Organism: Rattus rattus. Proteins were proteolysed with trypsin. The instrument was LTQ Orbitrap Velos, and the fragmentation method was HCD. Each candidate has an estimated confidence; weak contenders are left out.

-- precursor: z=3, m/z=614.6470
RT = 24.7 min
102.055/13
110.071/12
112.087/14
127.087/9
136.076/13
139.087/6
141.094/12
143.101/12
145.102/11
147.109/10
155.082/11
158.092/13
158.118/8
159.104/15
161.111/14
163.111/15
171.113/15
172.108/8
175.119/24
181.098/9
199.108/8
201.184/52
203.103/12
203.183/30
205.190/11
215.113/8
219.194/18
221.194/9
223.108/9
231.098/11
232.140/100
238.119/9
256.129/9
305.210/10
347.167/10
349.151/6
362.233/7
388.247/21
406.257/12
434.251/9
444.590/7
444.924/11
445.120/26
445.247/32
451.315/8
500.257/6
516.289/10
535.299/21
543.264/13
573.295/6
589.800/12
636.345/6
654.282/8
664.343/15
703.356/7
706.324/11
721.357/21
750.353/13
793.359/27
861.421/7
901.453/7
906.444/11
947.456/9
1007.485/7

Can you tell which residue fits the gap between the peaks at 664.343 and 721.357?
The peaks are 57.014 apart, matching glycine (G) with residue mass 57.021.

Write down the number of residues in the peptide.
14 amino acid residues.

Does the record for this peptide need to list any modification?
Modified: yes (an iTRAQ 8-plex tag on the N-terminus).

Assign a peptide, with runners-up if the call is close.
[+304.2054]-TEEGPTLSYGRDGR, 99%

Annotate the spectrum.
E immonium	102.055
R-17 immonium	112.087
Y immonium	136.076
y1-17	158.092
y1	175.119
y2-17	215.113
y2	232.140
int. GPT-18	238.119
int. GPT	256.129
intact tag	305.210
y3	347.167
b1	406.257
b2	535.299
y5-17	543.264
y11^2+	589.800
a3	636.345
b3	664.343
b4-18	703.356
y6-17	706.324
b4	721.357
y7-17	793.359
b6-18	901.453
y8-17	906.444
y9-17	1007.485

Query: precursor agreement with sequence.
Calculated m/z 614.6480 implies an error of -1.6 ppm.

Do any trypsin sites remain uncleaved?
Cleavage was missed after R11, for a total of 1.

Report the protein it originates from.
Matrin-3 (Matr3, P43244, Rattus norvegicus), residues 150 to 163 (other genes whose proteins hold it: 1).

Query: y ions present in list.
y1, y2, y3 and y11.